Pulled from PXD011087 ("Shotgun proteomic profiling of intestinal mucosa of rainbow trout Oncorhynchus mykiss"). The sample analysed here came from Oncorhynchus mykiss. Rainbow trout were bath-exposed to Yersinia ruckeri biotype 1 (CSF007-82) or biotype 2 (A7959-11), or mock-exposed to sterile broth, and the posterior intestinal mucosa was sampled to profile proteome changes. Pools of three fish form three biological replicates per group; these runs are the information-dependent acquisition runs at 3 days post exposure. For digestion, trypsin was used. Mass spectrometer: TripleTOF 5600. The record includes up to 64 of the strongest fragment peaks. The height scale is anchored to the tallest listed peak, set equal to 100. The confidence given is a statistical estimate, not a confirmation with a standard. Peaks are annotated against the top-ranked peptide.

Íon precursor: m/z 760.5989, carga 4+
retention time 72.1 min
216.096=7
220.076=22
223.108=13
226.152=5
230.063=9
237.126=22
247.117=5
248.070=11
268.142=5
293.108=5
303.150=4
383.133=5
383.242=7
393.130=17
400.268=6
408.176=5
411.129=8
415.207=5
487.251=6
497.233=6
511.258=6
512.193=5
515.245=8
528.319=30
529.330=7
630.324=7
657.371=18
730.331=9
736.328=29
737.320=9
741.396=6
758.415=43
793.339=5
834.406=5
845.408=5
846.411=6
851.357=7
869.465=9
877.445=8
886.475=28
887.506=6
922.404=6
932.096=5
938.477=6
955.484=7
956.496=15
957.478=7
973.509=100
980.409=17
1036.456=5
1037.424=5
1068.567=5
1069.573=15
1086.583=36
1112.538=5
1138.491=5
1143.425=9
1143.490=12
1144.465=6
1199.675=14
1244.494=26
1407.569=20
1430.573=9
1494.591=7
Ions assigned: [(400.268, "y3"), (528.319, "y4"), (657.371, "y5"), (758.415, "y6"), (886.475, "y7"), (973.509, "y8"), (487.251, "y8^2"), (1086.583, "y9"), (1199.675, "y10"), (248.070, "b2"), (411.129, "b3"), (383.242, "y3-NH3"), (741.396, "y6-NH3"), (955.484, "y8-H2O"), (956.496, "y8-NH3"), (1068.567, "y9-H2O"), (1069.573, "y9-NH3"), (230.063, "b2-H2O"), (393.130, "b3-H2O"), (220.076, "a2"), (383.133, "a3"), (216.096, "internal SQ"), (511.258, "internal EQRP")]
Suggested sequence: C(cam)SYTYEDYRETADWLLSQTEQRPK
Match probability: 90%
Modified residues: carbamidomethylation on C1; Elemental formula: C132H195N35O46S; Share of listed intensity explained: 54%; Bonds covered: 10 of 23; Protein match: Purine nucleoside phosphorylase (pnp6, A0A060W069); Residues: 9-32